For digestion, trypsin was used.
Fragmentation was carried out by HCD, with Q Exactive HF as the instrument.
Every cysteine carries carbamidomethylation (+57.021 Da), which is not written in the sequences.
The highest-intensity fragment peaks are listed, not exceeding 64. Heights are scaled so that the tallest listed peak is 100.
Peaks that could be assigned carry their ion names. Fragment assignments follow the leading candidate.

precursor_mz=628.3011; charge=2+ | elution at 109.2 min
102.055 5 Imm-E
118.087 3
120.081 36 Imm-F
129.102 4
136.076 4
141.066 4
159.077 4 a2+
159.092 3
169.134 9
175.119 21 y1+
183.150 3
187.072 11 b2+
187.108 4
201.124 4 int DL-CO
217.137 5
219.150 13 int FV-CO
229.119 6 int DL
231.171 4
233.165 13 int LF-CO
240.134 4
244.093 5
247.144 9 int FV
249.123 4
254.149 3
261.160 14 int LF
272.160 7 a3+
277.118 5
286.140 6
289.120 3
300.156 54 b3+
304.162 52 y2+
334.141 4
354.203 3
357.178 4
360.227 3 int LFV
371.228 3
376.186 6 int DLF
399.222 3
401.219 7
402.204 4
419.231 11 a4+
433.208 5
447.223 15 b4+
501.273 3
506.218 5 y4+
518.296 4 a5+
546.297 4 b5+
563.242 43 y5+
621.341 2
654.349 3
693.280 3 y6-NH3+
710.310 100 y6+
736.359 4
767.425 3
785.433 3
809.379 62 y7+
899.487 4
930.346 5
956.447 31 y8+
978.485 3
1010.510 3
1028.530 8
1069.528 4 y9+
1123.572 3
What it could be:
1. ADLFVFGSDER: 99%
Modified residues: none | Precursor mass error: -0.3 ppm | Observed mass: 1254.588 Da | Residues the ladder does not order: A1-D2, S8-D9